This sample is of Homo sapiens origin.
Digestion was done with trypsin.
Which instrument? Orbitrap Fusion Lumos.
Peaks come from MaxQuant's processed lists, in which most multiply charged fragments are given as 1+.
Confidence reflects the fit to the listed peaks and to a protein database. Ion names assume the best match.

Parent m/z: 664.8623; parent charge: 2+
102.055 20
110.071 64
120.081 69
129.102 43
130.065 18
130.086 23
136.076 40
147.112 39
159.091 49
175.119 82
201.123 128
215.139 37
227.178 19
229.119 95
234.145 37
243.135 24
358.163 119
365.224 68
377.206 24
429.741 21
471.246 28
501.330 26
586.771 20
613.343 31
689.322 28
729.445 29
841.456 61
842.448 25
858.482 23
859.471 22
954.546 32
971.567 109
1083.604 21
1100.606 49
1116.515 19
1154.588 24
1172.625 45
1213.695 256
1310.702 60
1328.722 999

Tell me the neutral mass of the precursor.
In daltons, 1327.710, from (m/z − 1.00728) × 2.

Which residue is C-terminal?
The residue is arginine (R).

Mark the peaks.
102.055 immonium E, 175.119 y1, 201.123 a2, 215.139 internal LE-CO, 229.119 b2, 243.135 internal LE, 358.163 b3, 365.224 y6 2+, 429.741 y7 2+, 471.246 b4, 501.330 y4, 613.343 y5-NH3, 729.445 y6, 841.456 y7-NH3, 858.482 y7, 954.546 y8-NH3, 971.567 y8, 1100.606 y9, 1213.695 y10, 1328.722 precursor

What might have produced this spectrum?
- DLEIEVEGLRR [99%]

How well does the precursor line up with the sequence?
Against the calculated m/z of 664.8621, the error is +0.4 ppm.